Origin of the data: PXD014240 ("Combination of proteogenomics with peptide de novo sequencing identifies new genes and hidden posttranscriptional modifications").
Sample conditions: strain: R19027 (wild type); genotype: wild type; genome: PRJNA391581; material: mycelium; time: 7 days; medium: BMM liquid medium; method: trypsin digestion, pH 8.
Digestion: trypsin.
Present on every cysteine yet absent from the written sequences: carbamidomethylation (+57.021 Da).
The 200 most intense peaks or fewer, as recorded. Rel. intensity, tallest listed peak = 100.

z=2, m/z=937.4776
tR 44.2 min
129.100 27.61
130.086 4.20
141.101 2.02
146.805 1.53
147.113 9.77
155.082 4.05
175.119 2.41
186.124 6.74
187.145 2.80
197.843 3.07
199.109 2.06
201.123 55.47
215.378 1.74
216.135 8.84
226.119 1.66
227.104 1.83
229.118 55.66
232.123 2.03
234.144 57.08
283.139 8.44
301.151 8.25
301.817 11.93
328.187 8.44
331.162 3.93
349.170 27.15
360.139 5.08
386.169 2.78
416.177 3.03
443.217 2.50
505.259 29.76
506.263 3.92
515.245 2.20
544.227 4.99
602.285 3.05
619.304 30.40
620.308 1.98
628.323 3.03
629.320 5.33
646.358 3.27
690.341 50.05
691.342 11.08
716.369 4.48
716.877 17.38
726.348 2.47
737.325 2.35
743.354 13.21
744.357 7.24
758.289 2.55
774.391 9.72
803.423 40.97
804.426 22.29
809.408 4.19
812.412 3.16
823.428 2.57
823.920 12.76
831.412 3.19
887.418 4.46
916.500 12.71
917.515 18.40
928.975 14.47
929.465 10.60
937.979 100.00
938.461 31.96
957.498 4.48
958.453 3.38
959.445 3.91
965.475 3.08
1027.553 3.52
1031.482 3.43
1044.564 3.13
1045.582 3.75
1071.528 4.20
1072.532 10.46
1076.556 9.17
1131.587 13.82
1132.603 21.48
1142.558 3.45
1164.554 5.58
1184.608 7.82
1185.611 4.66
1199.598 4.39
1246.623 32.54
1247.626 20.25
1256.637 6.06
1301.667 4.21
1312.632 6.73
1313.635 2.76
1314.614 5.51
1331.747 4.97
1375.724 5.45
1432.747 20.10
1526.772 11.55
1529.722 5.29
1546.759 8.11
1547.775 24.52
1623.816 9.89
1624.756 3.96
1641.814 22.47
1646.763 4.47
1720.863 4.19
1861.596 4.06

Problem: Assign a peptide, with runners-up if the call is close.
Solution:
  DIVDGKDSQILANGVDSK (0.99)

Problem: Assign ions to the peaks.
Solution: 130.086 [y1-NH3] | 147.113 [y1] | 186.124 [int. GK] | 201.123 [a2] | 216.135 [y2-H2O] | 229.118 [b2] | 234.144 [y2] | 301.151 [int. DGK] | 328.187 [b3] | 331.162 [y3-H2O] | 349.170 [y3] | 416.177 [int. DGKD] | 443.217 [b4] | 505.259 [y5] | 506.263 [y5 iso1] | 602.285 [y6-NH3] | 619.304 [y6] | 620.308 [y6 iso1] | 628.323 [b6] | 690.341 [y7] | 691.342 [y7 iso1] | 716.369 [y14^2] | 743.354 [b7] | 744.357 [b7 iso1] | 803.423 [y8] | 804.426 [y8 iso1] | 823.428 [y16^2] | 916.500 [y9] | 928.975 [parent-NH3^2] | 958.453 [b9] | 1027.553 [y10-NH3] | 1044.564 [y10] | 1071.528 [b10] | 1131.587 [y11] | 1184.608 [b11] | 1185.611 [b11 iso1] | 1246.623 [y12] | 1247.626 [y12 iso1] | 1529.722 [y15-NH3] | 1546.759 [y15]

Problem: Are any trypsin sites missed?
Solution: The number of missed sites is 1: after K6.

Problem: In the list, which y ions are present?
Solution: y1, y2, y3, y5, y6, y7, y8, y9, y10, y11, y12, y14, y15 and y16.

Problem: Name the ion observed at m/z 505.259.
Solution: The peak at m/z 505.259 is the ion y5, which here means the last 5 residues (GVDSK), charge 1+.

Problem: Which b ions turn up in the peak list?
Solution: b2, b3, b4, b6, b7, b9, b10 and b11.